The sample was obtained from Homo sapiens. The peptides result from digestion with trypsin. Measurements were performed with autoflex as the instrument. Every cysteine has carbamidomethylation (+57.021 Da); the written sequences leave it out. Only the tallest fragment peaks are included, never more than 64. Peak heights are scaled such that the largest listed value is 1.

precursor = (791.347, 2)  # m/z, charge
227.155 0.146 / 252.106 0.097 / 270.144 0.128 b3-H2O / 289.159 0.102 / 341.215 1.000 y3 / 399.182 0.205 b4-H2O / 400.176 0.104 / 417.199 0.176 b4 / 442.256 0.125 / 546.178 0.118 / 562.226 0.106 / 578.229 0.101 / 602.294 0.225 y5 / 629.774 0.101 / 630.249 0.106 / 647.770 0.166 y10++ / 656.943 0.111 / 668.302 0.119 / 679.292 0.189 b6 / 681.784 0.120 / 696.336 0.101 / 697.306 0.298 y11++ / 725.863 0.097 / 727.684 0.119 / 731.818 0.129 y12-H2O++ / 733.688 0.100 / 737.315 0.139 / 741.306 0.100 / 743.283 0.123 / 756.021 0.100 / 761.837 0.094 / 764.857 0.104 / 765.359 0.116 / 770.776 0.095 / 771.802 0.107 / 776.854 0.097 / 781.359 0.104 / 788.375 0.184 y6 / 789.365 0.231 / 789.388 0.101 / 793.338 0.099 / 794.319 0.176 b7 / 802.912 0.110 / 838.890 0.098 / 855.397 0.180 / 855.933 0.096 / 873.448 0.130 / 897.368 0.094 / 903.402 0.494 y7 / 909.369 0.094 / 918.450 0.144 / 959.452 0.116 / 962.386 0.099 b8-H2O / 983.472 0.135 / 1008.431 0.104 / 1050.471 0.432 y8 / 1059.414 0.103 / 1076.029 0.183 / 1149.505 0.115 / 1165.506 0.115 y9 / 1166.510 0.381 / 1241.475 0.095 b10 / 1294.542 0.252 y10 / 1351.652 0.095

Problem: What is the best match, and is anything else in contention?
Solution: {"TSVEDFDWCTPPK": "99%"}

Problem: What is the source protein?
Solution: Structural maintenance of chromosomes flexible hinge domain-containing protein 1 (SMCHD1, A6NHR9), residues 484 to 496.